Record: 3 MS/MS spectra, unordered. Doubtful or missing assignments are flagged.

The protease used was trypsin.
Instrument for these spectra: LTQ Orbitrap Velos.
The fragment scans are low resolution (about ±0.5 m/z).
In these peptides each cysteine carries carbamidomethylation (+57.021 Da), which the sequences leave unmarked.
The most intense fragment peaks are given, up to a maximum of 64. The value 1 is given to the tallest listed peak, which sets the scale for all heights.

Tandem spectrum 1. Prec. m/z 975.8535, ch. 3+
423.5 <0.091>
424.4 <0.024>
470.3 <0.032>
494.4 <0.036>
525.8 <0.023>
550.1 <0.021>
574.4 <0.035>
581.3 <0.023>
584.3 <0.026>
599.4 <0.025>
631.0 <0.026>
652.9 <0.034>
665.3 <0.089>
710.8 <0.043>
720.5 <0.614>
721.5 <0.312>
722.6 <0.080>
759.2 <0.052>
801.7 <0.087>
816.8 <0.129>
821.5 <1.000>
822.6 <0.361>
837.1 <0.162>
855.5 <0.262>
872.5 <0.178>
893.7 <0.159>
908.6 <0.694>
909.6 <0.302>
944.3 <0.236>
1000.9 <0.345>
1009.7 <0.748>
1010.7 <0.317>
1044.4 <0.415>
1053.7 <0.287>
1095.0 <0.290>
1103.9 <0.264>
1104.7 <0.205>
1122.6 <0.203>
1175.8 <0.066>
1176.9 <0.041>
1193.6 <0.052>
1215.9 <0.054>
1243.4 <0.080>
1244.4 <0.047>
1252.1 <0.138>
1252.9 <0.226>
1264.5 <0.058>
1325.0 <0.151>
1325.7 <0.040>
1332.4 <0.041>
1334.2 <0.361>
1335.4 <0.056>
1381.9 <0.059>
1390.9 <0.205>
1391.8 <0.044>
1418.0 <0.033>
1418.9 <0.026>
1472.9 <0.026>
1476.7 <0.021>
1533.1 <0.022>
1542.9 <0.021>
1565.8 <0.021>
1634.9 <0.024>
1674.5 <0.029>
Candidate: LAE[+14.0157]SHTPLVATVLAEDAALTSTPEAYLK
Conf.: very low, 15%
Lower-ranked matches: LAESHTPLVATVLAED[+14.0157]AALTSTPEAYLK (very low, 15%); LAESHTPLVATVLAE[+14.0157]DAALTSTPEAYLK (very low, 5%)
Neutral mass: 2924.539 Da
Peak identities for the first candidate: 423.5 y3 or b8-18^2, 494.4 y4, 720.5 y6, 721.5 y6 13C, 821.5 y7, 822.6 y7 13C, 893.7 b18-18^2, 908.6 y8, 909.6 y8 13C, 1000.9 b20-18^2, 1009.7 y9 or b20^2, 1044.4 b21-18^2, 1103.9 b22^2, 1122.6 y10, 1193.6 y11, 1243.4 b25-18^2, 1252.1 b25^2, 1325.0 b26-18^2

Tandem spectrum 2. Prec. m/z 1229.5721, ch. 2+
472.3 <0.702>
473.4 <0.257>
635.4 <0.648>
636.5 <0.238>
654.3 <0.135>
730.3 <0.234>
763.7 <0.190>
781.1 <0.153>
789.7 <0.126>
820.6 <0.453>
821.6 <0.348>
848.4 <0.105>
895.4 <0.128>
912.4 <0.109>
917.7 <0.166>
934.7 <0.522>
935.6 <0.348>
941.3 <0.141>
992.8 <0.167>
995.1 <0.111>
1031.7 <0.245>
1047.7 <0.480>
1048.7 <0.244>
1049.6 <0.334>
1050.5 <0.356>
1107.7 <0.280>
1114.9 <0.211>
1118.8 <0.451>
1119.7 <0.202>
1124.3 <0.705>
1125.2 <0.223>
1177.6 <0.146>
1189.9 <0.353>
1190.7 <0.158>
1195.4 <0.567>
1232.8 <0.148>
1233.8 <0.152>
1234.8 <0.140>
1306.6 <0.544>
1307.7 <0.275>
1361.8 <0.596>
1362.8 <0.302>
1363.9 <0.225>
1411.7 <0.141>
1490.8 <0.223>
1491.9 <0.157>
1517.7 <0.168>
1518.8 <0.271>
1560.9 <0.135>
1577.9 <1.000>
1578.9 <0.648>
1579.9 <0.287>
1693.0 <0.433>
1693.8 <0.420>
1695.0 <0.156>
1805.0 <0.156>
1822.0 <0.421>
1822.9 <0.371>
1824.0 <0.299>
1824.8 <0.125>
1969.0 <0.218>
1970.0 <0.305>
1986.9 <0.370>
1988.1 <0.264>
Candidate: GSTDFIEDTEEN[+0.9840]ALNGKYPLSR via the M+1 peak
Conf.: moderate, 75%
Lower-ranked matches: GSTDFIEDTEENALN[+0.9840]GKYPLSR via the M+1 peak (very low, 10%)
Neutral mass: 2457.130 Da (M+1 peak)
Peak identities for the first candidate: 472.3 y4, 473.4 y4 13C, 635.4 y5, 636.5 y5 13C, 763.7 y6, 820.6 y7, 848.4 b8-17, 917.7 y8-17, 934.7 y8, 935.6 y8 13C, 1047.7 y9, 1048.7 y9 13C, 1118.8 y10, 1119.7 y10 13C, 1233.8 y11, 1234.8 y11 13C, 1362.8 y12, 1363.9 y12 13C, 1491.9 y13, 1805.0 b17-18, 1969.0 b18-17, 1970.0 b18-17 13C

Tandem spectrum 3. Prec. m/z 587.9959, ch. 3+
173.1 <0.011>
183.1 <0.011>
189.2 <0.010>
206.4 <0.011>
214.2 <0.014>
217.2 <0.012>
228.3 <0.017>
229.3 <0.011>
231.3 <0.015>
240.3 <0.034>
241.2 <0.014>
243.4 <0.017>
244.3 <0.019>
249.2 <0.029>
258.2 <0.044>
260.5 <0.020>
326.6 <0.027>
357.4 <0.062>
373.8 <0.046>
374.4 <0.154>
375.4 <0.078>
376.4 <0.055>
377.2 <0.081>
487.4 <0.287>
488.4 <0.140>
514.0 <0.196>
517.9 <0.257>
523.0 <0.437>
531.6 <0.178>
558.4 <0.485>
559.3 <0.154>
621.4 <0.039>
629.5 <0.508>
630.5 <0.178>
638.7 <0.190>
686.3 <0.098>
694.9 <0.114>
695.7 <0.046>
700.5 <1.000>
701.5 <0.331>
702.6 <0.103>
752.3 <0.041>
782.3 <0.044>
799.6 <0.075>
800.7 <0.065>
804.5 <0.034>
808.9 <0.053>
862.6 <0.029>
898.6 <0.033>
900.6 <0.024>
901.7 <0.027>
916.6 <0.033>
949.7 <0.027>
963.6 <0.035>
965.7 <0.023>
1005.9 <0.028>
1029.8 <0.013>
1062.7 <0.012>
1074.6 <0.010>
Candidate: unassigned
Neutral mass: 1760.966 Da